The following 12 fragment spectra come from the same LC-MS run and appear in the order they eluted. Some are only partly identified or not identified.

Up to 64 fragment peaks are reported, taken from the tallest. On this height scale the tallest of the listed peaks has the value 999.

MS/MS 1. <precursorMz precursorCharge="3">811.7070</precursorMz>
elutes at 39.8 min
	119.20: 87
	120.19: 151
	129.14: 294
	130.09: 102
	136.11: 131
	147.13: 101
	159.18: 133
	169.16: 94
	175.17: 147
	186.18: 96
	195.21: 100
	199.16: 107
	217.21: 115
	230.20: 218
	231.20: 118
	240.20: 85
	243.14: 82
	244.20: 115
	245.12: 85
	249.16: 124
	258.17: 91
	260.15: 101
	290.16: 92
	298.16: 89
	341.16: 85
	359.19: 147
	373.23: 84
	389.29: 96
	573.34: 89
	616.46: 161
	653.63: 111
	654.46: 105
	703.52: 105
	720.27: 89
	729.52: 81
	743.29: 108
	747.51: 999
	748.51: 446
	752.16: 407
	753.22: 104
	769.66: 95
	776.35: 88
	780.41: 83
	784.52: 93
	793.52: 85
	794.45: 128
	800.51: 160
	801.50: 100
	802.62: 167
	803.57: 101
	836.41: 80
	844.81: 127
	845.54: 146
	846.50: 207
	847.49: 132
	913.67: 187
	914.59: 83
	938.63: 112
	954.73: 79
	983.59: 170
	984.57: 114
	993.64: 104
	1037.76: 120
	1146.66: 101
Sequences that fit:
- TQEAQGEWPVC(cam)YHGTNLQSAR as its M+1 isotope, probability 99%
Identified fragments:
- 136.11: imm. Y
- 159.18: imm. W
- 175.17: y(1)+
- 230.20: b(2)+
- 341.16: b(3)-H2O+
- 359.19: b(3)+
- 703.52: y(12)++
- 752.16: y(13)++
- 846.50: y(8)+
- 847.49: y(8)+ isotope
- 983.59: y(9)+
- 984.57: y(9)+ isotope
- 1037.76: y(18)++
- 1146.66: y(10)+

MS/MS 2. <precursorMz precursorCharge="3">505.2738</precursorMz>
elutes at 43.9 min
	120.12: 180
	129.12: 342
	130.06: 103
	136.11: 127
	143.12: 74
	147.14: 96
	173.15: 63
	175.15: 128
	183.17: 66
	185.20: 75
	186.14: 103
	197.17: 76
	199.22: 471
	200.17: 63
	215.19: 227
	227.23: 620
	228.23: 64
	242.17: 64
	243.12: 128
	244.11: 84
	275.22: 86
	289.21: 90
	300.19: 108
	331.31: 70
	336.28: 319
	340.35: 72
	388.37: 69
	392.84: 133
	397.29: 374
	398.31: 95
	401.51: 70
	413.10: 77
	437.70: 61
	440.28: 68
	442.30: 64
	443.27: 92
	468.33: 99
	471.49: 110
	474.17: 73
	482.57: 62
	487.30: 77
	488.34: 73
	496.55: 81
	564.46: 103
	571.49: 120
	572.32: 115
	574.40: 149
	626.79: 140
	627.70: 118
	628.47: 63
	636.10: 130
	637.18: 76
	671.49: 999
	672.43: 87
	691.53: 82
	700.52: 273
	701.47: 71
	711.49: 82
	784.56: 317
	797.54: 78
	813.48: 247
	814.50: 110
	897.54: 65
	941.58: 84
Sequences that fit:
- LEESLKLQSFYR as its M+1 isotope, probability 99%
Identified fragments:
- 120.12: imm. F
- 136.11: imm. Y
- 175.15: y(1)+
- 215.19: a(2)+
- 243.12: b(2)+
- 468.33: y(3)-NH3+
- 471.49: y(7)++ or b(8)++
- 571.49: y(9)++
- 572.32: y(4)+ or b(5)+
- 636.10: y(10)++
- 691.53: y(11)-H2O++
- 813.48: y(6)+ or b(7)+
- 941.58: y(7)+ or b(8)+

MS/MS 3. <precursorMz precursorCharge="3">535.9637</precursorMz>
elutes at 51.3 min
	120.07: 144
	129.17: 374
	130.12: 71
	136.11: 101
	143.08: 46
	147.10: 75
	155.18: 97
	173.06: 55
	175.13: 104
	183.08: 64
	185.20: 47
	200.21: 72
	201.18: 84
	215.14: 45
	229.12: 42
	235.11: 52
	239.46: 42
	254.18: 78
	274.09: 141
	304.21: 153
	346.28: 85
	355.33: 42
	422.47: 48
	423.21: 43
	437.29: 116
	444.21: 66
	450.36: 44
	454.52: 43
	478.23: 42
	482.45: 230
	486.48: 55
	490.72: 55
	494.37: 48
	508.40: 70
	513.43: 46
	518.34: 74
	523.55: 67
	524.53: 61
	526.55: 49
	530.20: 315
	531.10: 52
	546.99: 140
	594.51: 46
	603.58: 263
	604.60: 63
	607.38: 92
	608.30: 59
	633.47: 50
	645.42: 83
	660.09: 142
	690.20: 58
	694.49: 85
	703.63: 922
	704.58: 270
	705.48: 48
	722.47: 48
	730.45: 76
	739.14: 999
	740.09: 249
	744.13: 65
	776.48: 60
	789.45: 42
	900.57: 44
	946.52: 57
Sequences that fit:
- KASILEGLADEFRR as its M+1 isotope, probability 99%
Identified fragments:
- 120.07: imm. F
- 175.13: y(1)+
- 183.08: b(2)-NH3+
- 200.21: b(2)+
- 304.21: y(4)++
- 478.23: y(3)+
- 482.45: y(8)++
- 513.43: b(5)+
- 546.99: y(9)++
- 603.58: y(10)++
- 607.38: y(4)+
- 660.09: y(11)++
- 694.49: y(12)-H2O++
- 703.63: y(12)++
- 722.47: y(5)+
- 739.14: y(13)++

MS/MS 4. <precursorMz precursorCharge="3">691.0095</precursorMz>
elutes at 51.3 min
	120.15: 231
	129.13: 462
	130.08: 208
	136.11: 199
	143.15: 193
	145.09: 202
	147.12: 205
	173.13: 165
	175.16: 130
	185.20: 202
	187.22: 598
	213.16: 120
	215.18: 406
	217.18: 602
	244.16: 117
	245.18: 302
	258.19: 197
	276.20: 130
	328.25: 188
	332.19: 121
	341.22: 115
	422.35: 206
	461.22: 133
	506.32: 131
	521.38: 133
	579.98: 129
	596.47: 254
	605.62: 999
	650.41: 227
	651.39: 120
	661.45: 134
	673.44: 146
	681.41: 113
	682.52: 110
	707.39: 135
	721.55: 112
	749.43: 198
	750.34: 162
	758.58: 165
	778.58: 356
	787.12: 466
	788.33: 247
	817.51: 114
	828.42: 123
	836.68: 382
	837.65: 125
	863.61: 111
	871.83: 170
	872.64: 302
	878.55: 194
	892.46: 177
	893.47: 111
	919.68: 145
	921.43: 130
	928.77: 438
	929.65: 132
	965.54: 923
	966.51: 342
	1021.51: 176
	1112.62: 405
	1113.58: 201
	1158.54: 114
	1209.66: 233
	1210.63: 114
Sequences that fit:
- TLLAVGGWNHENANSPFSR as its M+1 isotope, probability 99%
Identified fragments:
- 120.15: imm. F
- 175.16: y(1)+
- 187.22: a(2)+
- 215.18: b(2)+
- 244.16: y(2)-H2O+
- 328.25: b(3)+
- 506.32: y(4)+
- 579.98: y(10)++
- 673.44: b(13)-H2O++
- 707.39: y(6)+
- 758.58: y(13)++
- 778.58: y(7)+
- 787.12: y(14)++
- 836.68: y(15)++
- 871.83: y(16)++
- 892.46: y(8)+
- 893.47: y(8)+ isotope
- 928.77: y(17)++
- 1021.51: y(9)+
- 1158.54: y(10)+

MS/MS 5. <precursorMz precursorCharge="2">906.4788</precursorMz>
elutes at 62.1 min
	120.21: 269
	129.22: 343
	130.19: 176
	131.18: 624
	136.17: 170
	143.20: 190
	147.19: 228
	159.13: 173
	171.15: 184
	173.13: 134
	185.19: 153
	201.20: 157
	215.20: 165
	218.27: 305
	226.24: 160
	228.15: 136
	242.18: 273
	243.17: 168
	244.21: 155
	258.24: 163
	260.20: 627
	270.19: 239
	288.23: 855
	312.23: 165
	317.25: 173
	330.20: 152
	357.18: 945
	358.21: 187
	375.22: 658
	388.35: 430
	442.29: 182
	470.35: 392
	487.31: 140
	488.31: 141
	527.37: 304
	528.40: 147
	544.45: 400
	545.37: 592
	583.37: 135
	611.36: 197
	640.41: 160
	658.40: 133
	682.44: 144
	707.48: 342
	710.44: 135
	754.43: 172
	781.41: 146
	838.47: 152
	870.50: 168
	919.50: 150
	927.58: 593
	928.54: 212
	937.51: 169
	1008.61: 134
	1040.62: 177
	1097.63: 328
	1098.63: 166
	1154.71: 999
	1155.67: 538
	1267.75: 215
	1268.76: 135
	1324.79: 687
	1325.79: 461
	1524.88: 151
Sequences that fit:
- (cam)-TESIGLGGLGYYGVAVAK, probability 75%
- TE(cam)SIGLGGLGYYGVAVAK, probability 10%
- anything else, probability 15%
Identified fragments (first sequence):
- 129.22: y(1)-H2O+
- 131.18: a(1)+
- 136.17: imm. Y
- 147.19: y(1)+
- 159.13: b(1)+
- 201.20: y(2)-NH3+
- 218.27: y(2)+
- 260.20: a(2)+
- 270.19: b(2)-H2O+
- 288.23: b(2)+
- 317.25: y(3)+
- 357.18: b(3)-H2O+
- 358.21: b(3)-H2O+ isotope
- 375.22: b(3)+
- 388.35: y(4)+
- 470.35: b(4)-H2O+
- 487.31: y(5)+
- 488.31: b(4)+
- 527.37: b(5)-H2O+
- 544.45: y(6)+
- 545.37: b(5)+
- 640.41: b(6)-H2O+
- 658.40: b(6)+
- 707.48: y(7)+
- 754.43: b(8)-H2O+
- 870.50: y(8)+
- 927.58: y(9)+
- 928.54: y(9)+ isotope
- 1040.62: y(10)+
- 1097.63: y(11)+
- 1098.63: y(11)+ isotope
- 1154.71: y(12)+
- 1155.67: y(12)+ isotope
- 1267.75: y(13)+
- 1324.79: y(14)+
- 1524.88: y(16)+

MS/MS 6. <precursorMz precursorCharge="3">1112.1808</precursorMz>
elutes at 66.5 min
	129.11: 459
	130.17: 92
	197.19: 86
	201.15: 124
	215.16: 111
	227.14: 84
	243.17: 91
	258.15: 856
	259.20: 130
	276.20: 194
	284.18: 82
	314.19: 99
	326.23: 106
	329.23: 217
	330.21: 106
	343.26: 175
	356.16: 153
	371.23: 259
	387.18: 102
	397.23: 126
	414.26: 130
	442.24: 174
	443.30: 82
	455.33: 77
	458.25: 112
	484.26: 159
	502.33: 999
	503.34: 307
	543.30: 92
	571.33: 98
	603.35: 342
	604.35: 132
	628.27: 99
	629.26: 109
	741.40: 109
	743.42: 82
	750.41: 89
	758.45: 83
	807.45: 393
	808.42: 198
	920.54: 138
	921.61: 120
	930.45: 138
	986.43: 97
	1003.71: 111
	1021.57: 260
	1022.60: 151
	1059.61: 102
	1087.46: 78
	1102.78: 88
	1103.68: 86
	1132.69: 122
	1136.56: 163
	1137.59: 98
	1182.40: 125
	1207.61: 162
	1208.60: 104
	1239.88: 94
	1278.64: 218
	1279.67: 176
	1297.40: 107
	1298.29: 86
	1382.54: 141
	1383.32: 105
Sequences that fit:
- GAEIAEGIDDVEEFHNTEVAADTLGFTPEEK as its M+1 isotope, probability 85%
- GAEIAEGIDDVEEFHN(deam)TEVAADTLGFTPEEK, probability 10%
Identified fragments (first sequence):
- 129.11: b(2)+
- 258.15: b(3)+
- 276.20: y(2)+
- 343.26: a(4)+
- 371.23: b(4)+
- 414.26: a(5)+
- 442.24: b(5)+
- 484.26: y(4)-H2O+
- 502.33: y(4)+
- 503.34: y(4)+ isotope
- 543.30: a(6)+
- 571.33: b(6)+
- 603.35: y(5)+
- 604.35: y(5)+ isotope
- 628.27: b(7)+
- 741.40: b(8)+
- 750.41: y(6)+
- 807.45: y(7)+
- 808.42: y(7)+ isotope
- 920.54: y(8)+
- 1003.71: y(18)++
- 1021.57: y(9)+
- 1022.60: y(9)+ isotope
- 1132.69: y(20)++
- 1136.56: y(10)+
- 1137.59: y(10)+ isotope
- 1182.40: y(21)++
- 1207.61: y(11)+
- 1208.60: y(11)+ isotope
- 1239.88: y(22)++
- 1278.64: y(12)+
- 1279.67: y(12)+ isotope
- 1297.40: y(23)++

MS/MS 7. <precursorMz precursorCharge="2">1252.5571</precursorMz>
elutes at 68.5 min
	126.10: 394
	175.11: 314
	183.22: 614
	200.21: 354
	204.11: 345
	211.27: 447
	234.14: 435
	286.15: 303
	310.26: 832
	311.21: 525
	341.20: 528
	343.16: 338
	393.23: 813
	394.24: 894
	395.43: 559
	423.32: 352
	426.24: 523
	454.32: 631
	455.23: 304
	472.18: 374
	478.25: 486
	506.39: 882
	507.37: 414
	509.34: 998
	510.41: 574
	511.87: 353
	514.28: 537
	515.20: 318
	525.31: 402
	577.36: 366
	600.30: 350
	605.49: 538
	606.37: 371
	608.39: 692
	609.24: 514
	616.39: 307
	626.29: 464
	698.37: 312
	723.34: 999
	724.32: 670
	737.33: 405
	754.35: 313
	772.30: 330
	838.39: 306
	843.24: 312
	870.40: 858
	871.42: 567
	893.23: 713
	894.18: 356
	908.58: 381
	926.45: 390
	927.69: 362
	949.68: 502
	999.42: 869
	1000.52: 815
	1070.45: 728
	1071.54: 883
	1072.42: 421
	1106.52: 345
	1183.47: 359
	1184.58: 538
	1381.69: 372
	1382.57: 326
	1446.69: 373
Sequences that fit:
- AQGDGLETATIDM(ox)LAEFDVDC(cam)SK as its M+2 isotope, probability 99%
Identified fragments:
- 200.21: b(2)+
- 234.14: y(2)+
- 394.24: y(3)+
- 509.34: y(4)+
- 525.31: b(6)-NH3+
- 608.39: y(5)+
- 723.34: y(6)+
- 754.35: b(8)-H2O+
- 772.30: b(8)+
- 870.40: y(7)+
- 871.42: y(7)+ isotope
- 926.45: b(10)-H2O+
- 999.42: y(8)+
- 1070.45: y(9)+
- 1183.47: y(10)+

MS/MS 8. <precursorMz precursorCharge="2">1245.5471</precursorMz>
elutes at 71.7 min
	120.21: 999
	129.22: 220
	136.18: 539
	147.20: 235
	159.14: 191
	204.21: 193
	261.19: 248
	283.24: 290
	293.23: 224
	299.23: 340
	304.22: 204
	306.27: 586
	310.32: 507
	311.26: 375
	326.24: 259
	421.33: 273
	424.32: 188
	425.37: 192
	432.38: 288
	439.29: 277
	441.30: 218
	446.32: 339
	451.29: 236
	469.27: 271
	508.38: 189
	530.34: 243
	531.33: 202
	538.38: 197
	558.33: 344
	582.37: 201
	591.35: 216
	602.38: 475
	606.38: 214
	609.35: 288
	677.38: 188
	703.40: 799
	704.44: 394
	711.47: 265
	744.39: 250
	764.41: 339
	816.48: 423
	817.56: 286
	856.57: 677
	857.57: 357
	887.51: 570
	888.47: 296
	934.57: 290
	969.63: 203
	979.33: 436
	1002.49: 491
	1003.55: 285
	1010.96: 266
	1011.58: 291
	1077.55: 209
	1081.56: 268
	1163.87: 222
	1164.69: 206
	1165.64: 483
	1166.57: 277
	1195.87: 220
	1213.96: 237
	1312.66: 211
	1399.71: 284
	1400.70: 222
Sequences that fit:
- SAFYSAYNADSFYDALTYEYK as its M+1 isotope, probability 99%
Identified fragments:
- 120.21: imm. F
- 129.22: y(1)-H2O+
- 136.18: imm. Y
- 147.20: y(1)+
- 159.14: b(2)+
- 293.23: y(2)-NH3+
- 306.27: b(3)+
- 310.32: y(2)+
- 421.33: y(3)-H2O+
- 439.29: y(3)+
- 441.30: a(4)+
- 451.29: b(4)-H2O+
- 469.27: b(4)+
- 538.38: b(5)-H2O+
- 602.38: y(4)+
- 609.35: b(6)-H2O+
- 703.40: y(5)+
- 704.44: y(5)+ isotope
- 816.48: y(6)+
- 817.56: y(6)+ isotope
- 887.51: y(7)+
- 888.47: y(7)+ isotope
- 1002.49: y(8)+
- 1003.55: y(8)+ isotope
- 1010.96: y(17)++
- 1165.64: y(9)+
- 1166.57: y(9)+ isotope
- 1312.66: y(10)+
- 1399.71: y(11)+
- 1400.70: y(11)+ isotope

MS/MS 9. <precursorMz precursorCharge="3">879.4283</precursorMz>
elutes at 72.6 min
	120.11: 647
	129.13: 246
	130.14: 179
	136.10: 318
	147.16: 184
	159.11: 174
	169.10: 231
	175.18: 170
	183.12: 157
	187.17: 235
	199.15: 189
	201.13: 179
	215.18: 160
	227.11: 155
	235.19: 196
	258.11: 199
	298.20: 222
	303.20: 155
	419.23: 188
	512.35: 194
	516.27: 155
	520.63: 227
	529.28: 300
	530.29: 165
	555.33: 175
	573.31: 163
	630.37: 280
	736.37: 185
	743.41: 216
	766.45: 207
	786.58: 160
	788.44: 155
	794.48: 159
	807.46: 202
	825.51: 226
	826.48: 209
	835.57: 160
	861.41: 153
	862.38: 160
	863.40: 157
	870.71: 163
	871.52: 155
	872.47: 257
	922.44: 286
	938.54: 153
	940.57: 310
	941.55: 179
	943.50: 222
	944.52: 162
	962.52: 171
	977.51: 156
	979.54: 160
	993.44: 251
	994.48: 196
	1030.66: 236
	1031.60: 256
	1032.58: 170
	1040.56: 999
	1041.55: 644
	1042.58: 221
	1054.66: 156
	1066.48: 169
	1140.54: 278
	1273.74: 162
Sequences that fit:
- SFLAVC(cam)FEQDGLEVPAELTPEQR as its M+1 isotope, probability 99%
Identified fragments:
- 120.11: imm. F
- 175.18: y(1)+
- 235.19: b(2)+
- 303.20: y(2)+
- 419.23: b(4)+
- 529.28: y(4)+
- 630.37: y(5)+
- 743.41: y(6)+
- 807.46: b(7)-H2O+
- 825.51: b(7)+
- 872.47: y(7)+
- 943.50: y(8)+
- 944.52: y(8)+ isotope
- 979.54: y(17)++
- 1040.56: y(9)+
- 1041.55: y(9)+ isotope

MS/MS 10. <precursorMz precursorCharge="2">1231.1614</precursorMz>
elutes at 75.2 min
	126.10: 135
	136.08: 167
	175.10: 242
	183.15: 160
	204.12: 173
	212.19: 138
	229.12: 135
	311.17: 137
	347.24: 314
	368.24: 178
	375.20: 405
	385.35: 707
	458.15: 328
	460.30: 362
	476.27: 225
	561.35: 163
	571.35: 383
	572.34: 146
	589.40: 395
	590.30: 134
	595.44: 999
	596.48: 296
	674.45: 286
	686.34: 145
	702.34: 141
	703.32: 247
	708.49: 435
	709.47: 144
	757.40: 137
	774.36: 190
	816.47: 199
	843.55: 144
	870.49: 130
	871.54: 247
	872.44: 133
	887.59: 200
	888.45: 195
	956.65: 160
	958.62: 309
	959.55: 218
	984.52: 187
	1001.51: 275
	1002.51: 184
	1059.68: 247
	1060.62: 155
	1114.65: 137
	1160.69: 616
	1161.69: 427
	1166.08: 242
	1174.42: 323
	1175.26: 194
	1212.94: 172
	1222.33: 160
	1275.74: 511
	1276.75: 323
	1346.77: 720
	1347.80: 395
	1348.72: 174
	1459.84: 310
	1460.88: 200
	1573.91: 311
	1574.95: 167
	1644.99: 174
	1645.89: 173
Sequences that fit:
- LPGGYTLNANLADTTSYLPIPLR as its M+1 isotope, probability 99%
Identified fragments:
- 136.08: imm. Y
- 175.10: y(1)+
- 183.15: a(2)+
- 368.24: y(3)-NH3+
- 385.35: y(3)+
- 460.30: a(5)+
- 561.35: a(6)+
- 571.35: b(6)-H2O+
- 572.34: b(6)-H2O+ isotope
- 589.40: b(6)+
- 590.30: b(6)+ isotope
- 595.44: y(5)+
- 596.48: y(5)+ isotope
- 674.45: a(7)+
- 702.34: b(7)+
- 708.49: y(6)+
- 709.47: y(6)+ isotope
- 816.47: b(8)+
- 870.49: b(9)-NH3+
- 871.54: y(7)+
- 872.44: y(7)+ isotope
- 887.59: b(9)+
- 958.62: y(8)+
- 959.55: y(8)+ isotope
- 984.52: b(10)-NH3+
- 1001.51: b(10)+
- 1002.51: b(10)+ isotope
- 1059.68: y(9)+
- 1060.62: y(9)+ isotope
- 1114.65: b(11)+
- 1160.69: y(10)+
- 1161.69: y(10)+ isotope
- 1174.42: y(22)++
- 1275.74: y(11)+
- 1276.75: y(11)+ isotope
- 1346.77: y(12)+
- 1347.80: y(12)+ isotope
- 1459.84: y(13)+
- 1460.88: y(13)+ isotope
- 1573.91: y(14)+
- 1574.95: y(14)+ isotope
- 1644.99: y(15)+
- 1645.89: y(15)+ isotope

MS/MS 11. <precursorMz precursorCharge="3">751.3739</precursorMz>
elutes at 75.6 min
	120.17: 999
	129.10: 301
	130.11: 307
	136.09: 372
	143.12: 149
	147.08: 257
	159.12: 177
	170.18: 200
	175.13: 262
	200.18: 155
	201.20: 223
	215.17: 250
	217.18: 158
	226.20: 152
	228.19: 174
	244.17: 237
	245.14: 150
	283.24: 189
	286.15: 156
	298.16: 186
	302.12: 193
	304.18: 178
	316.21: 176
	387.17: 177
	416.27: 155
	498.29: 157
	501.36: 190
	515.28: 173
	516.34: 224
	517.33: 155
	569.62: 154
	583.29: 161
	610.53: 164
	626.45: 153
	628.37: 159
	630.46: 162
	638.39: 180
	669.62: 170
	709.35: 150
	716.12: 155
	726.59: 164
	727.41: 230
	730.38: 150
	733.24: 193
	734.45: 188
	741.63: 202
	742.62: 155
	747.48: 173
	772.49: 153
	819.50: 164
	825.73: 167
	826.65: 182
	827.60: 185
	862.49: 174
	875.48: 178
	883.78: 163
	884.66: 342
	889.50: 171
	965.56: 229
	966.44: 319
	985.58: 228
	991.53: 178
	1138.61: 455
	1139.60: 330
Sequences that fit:
- SSFYNSINSIFEDFVRPTK as its M+1 isotope, probability 98%
Identified fragments:
- 120.17: imm. F
- 129.10: y(1)-H2O+
- 130.11: y(1)-NH3+
- 136.09: imm. Y
- 147.08: y(1)+ or a(2)+
- 175.13: b(2)+
- 304.18: b(3)-H2O+
- 501.36: y(4)+
- 626.45: y(10)++
- 747.48: y(6)+
- 826.65: b(14)++
- 862.49: y(7)+
- 965.56: y(16)++
- 991.53: y(8)+
- 1138.61: y(9)+
- 1139.60: y(9)+ isotope

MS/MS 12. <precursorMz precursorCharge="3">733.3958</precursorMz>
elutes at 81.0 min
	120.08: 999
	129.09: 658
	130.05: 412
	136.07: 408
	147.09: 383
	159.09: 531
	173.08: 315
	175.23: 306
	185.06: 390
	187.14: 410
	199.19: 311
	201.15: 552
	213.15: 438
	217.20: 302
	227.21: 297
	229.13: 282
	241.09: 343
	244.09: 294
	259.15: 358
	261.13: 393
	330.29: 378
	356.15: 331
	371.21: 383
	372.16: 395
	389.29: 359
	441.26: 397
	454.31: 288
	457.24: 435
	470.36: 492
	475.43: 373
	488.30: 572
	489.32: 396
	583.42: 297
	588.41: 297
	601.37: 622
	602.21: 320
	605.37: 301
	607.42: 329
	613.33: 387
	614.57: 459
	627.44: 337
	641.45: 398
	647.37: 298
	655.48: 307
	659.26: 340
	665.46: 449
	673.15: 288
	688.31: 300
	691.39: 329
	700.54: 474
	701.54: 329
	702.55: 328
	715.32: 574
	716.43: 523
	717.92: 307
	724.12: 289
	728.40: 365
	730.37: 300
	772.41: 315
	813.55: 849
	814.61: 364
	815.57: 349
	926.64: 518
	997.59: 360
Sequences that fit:
- EEAEEALATAQQILVIVQNK as its M+1 isotope, probability 99%
Identified fragments:
- 129.09: y(1)-H2O+
- 147.09: y(1)+
- 244.09: y(2)-NH3+
- 259.15: b(2)+
- 261.13: y(2)+
- 371.21: y(3)-H2O+
- 389.29: y(3)+
- 488.30: y(4)+
- 583.42: y(5)-H2O+
- 588.41: b(5)+
- 601.37: y(5)+
- 602.21: y(5)+ isotope
- 627.44: y(11)++ or b(12)-H2O++
- 659.26: b(6)+
- 700.54: y(6)+
- 772.41: b(7)+
- 813.55: y(7)+
- 814.61: y(7)+ isotope
- 926.64: y(8)+

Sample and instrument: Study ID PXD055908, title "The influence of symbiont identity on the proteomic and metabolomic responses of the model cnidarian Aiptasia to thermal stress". organism=Exaiptasia diaphana. Sample conditions: material: host tissue fraction (symbionts removed). Proteins were digested with trypsin. Run on Orbitrap Fusion Lumos, fragmented with HCD. Fragments were measured at unit resolution, so match them within 0.5 m/z.